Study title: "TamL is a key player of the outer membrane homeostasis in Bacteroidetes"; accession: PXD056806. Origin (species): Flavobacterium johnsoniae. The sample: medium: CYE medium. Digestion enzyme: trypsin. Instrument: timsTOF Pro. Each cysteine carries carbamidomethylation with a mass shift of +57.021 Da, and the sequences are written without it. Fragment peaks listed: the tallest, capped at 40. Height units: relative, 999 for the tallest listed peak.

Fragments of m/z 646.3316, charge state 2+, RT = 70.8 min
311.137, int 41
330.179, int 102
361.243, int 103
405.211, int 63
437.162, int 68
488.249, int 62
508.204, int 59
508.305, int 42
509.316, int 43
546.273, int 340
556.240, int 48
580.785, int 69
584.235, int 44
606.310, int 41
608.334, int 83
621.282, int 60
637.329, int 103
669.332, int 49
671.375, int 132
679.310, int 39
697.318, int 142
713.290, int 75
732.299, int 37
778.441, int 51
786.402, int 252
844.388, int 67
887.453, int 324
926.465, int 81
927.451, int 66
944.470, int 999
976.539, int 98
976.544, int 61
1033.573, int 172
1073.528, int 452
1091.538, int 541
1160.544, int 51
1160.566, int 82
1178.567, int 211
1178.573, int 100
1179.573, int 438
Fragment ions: 361.243 -> y3+, 508.305 -> y4+, 671.375 -> y5+, 786.402 -> y6+, 887.453 -> y7+, 944.470 -> y8+, 1091.538 -> y9+, 546.273 -> y9++, 1178.573 -> y10+, 405.211 -> b4+, 621.282 -> b6+, 926.465 -> y8-H2O+, 927.451 -> y8-NH3+, 1073.528 -> y9-H2O+, 1160.566 -> y10-H2O+, 580.785 -> y10-H2O++, 330.179 -> b3-H2O+, 488.249 -> b5-H2O+, 637.329 -> precursor-H2O++, 311.137 -> int YF
Proposed peptides:
* ISFGTDYFITK - 0.50
* LSFGTDYFITK - 0.50
The sequence fits with Ile and with Leu.